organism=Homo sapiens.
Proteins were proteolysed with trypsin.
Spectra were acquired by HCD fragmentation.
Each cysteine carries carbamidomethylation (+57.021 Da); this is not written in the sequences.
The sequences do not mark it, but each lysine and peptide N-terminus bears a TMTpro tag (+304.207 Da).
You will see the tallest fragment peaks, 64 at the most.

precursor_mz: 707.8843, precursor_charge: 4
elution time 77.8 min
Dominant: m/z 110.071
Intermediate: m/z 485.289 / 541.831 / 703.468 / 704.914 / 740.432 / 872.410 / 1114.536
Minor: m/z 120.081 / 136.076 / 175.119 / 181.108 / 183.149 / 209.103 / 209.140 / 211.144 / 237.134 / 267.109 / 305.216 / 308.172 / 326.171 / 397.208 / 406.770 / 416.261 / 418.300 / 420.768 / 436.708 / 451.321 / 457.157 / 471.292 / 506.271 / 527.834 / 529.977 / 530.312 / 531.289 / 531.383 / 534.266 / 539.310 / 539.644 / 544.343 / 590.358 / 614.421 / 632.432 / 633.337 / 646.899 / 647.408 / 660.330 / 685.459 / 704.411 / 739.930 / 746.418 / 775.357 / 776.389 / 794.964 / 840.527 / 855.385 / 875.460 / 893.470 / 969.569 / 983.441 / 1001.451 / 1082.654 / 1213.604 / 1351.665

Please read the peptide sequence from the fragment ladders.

The precursor at m/z 707.8843, charge 4+, has a neutral mass of 2827.508 Da.

y ions, from the C-terminus, starting at water plus a proton (19.018):
y1 175.119: +156.101 = R
y3 416.261: +241.142 = possibly L/I + Q (order not shown)
y4 531.289: +115.028 = D
y5 660.330: +129.041 = E
y6 775.357: +115.027 = D
y7 872.410: +97.053 = P
y8 1001.451: +129.041 = E
y9 1114.536: +113.085 = L/I
y10 1213.604: +99.068 = V
Subtract the last y ion from the whole peptide (MH+): 1614.91 = a gap (residues unknown)

b-ion series, N-terminus onward, starting at 1.007 (a proton):
b1 418.300: +417.293 = L/I with the terminal +304.21
b2 531.383: +113.083 = L/I
b3 632.432: +101.049 = T
b4 703.468: +71.036 = A
b5 840.527: +137.059 = H
b6 969.569: +129.042 = E
b7 1082.654: +113.085 = L/I

The complement of y 1213.604 lies 533.26 from b 1082.654: a gap (residues unknown)

Sequence with mass gaps: LLTAHEL{533.26}VLEPDED{241.142}R. L is written for L/I.

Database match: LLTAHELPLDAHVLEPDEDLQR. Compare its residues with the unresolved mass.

The gap of 533.26 is PLDAH, calculated 533.260.
The gap of 241.142 is LQ, calculated 241.143.
Whole peptide: calculated 2827.504 Da, measured 2827.508.

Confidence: firm, 99%
Explained peaks: 110.071 (imm. H), 175.119 (y1), 181.108 (int(AH-CO)), 183.149 (int(LP-CO)), 209.103 (int(AH)), 209.140 (int(HV-CO)), 211.144 (int(LP)), 237.134 (int(HV)), 267.109 (int(HE)), 305.216 (cleaved tag), 308.172 (int(AHV)), 326.171 (int(PLD)), 397.208 (int(PLDA)), 416.261 (y3), 418.300 (b1), 420.768 (b5²⁺), 436.708 (y7²⁺), 457.157 (int(PDED)), 485.289 (b6²⁺), 531.289 (y4), 531.383 (b2), 534.266 (int(PLDAH)), 539.310 (b12³⁺), 539.644 (b12³⁺ 13C), 541.831 (b7²⁺), 590.358 (b8²⁺), 614.421 (b3-H2O), 632.432 (b3), 633.337 (int(PLDAHV)), 646.899 (b9²⁺), 660.330 (y5), 685.459 (b4-H2O), 703.468 (b4), 704.411 (b10²⁺), 704.914 (b10²⁺ 13C), 739.930 (b11²⁺), 740.432 (b11²⁺ 13C), 775.357 (y6), 840.527 (b5), 855.385 (y7-NH3), 872.410 (y7), 969.569 (b6), 983.441 (y8-H2O), 1001.451 (y8), 1082.654 (b7), 1114.536 (y9), 1213.604 (y10)